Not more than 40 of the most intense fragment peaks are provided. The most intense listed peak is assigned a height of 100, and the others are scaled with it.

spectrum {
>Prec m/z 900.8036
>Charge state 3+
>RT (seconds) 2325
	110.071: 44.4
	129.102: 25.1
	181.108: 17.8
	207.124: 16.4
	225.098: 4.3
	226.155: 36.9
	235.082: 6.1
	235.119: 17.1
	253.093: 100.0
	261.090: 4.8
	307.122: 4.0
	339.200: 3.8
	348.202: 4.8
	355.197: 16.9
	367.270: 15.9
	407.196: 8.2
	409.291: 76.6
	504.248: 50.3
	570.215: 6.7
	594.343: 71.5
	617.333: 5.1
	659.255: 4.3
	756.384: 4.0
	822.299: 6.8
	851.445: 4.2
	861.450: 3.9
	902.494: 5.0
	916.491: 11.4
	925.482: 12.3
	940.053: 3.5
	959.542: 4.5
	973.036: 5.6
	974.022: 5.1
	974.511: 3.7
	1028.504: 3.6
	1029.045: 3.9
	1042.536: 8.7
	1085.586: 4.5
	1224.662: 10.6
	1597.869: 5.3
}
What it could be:
#1 HDPNENDLPIRPIPIQPHIPKEM (strong)
Chemical formula: C120H190N34O35S; Theoretical neutral mass: 2699.3854 Da; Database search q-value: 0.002; From protein: Uncharacterized protein LOC103510411 isoform X1 (LOC103510411, A0A1S4ED84); Observed mass: 2699.389 Da; Order not fixed by the main ion series: H1-D2, P3-D7, L8-I13, P14-I15, P17-H18, K21-M23
Peak assignments: 253.093: b2, 504.248: y4, 110.071: imm H, 226.155: internal PK, 235.119: internal PH, 355.197: internal PKE, 207.124: internal PH-CO, 925.482: b16²⁺, 1224.662: y21²⁺, 1042.536: b18²⁺, 407.196: y3, 822.299: b7, 570.215: internal PNEND, 235.082: b2-H2O, 617.333: y5, 261.090: y2-H2O, 348.202: internal PHI, 225.098: a2, 851.445: y7, 756.384: b13²⁺, 861.450: b15²⁺, 339.200: internal PIQ, 940.053: y16²⁺

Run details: Material from Diaphorina citri was analysed. Peptides extracted with phenol, chloroform/methanol or TCA/acetone methods, separated by centrifugal ultrafiltration, desalted, and analysed by high-resolution LC-MS/MS on an Orbitrap Fusion Lumos. Sample preparation did not include digestion with a protease. Run on Orbitrap Fusion Lumos.